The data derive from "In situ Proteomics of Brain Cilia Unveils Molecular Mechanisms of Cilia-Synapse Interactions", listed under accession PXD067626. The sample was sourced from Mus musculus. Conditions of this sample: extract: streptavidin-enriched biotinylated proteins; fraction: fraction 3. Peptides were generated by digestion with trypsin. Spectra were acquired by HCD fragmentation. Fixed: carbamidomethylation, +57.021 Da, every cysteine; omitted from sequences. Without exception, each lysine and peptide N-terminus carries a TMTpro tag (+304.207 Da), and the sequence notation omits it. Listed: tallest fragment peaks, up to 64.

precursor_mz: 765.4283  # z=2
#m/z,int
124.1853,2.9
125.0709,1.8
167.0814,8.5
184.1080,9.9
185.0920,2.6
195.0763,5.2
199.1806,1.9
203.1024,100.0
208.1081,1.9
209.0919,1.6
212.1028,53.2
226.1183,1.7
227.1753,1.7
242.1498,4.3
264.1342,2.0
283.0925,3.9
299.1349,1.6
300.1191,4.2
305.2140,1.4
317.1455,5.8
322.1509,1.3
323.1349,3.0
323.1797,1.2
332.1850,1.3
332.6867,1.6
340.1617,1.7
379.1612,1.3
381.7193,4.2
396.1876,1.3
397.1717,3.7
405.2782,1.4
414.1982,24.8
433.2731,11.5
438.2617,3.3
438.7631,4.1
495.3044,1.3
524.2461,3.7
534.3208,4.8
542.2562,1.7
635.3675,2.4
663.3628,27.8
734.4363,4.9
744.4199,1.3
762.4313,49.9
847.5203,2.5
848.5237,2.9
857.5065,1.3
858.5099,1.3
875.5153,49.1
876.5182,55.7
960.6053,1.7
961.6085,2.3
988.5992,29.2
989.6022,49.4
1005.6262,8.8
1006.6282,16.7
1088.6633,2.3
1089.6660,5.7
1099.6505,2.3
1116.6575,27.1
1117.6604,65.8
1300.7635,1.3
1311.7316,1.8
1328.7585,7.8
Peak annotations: 203.1024 [y2] | 317.1455 [y3] | 414.1982 [y4] | 542.2562 [y5] | 433.2731 [b1] | 534.3208 [b2] | 663.3628 [b3] | 762.4313 [b4] | 875.5153 [b5] | 988.5992 [b6] | 1116.6575 [b7] | 185.0920 [y2-H2O] | 299.1349 [y3-H2O] | 300.1191 [y3-NH3] | 396.1876 [y4-H2O] | 397.1717 [y4-NH3] | 524.2461 [y5-H2O] | 744.4199 [b4-H2O] | 857.5065 [b5-H2O] | 405.2782 [a1] | 635.3675 [a3] | 734.4363 [a4] | 847.5203 [a5] | 960.6053 [a6] | 1088.6633 [a7] | 184.1080 [int(PN-CO)] | 199.1806 [int(LL-CO)] | 212.1028 [int(PN)] | 226.1183 [int(QP)] | 227.1753 [int(LL)] | 242.1498 [int(LQ)] | 340.1617 [int(QPN)] | 305.2140 [intact tag] | 858.5099 [b5-H2O isotope]
Best candidate: QTEVLLQPNPS
Assignment confidence: 99%
PTMs: only the fixed ones | Molecular formula: C61[13C]7H113N15[15N]2O22 | Monoisotopic mass: 1528.8422 Da | Share of listed intensity explained: 62% | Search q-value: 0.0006 | Taxon: Mus musculus | Specificity: one end was not made by the enzyme | Residues whose order the peaks leave open: P10-S11